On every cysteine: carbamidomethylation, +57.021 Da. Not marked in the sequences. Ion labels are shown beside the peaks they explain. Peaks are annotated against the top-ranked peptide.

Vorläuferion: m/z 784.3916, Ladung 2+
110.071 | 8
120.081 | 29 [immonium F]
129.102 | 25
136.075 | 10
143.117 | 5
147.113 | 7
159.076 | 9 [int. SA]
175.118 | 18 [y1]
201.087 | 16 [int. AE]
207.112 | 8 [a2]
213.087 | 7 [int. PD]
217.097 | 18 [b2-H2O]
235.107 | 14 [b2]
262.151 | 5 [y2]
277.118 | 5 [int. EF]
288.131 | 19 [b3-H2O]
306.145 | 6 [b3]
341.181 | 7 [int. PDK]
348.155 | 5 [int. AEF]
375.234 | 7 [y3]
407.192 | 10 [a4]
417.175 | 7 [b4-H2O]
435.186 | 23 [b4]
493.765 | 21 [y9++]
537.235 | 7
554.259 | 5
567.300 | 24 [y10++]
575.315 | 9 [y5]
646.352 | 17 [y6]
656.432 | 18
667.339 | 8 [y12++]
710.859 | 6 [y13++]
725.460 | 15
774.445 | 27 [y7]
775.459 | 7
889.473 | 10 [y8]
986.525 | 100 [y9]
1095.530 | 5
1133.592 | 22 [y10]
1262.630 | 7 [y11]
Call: FSAEFPDKAAEISR
Reliability: high, 99%
Mods: none
Theoretical neutral mass: 1566.7678 Da
Matched intensity: 80%
Bond coverage: 12 of 13
Taxon: Phaeodactylum tricornutum
Observed mass: 1566.769 Da

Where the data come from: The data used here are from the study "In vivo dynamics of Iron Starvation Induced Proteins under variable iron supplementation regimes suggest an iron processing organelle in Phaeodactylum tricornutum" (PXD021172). Sample organism: Phaeodactylum tricornutum. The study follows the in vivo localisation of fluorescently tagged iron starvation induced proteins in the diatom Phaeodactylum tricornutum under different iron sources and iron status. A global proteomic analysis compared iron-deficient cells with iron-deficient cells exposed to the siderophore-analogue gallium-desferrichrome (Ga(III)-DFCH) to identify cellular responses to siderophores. Experimental condition: material: cells. Proteolysis: trypsin. Measured on Q Exactive Plus.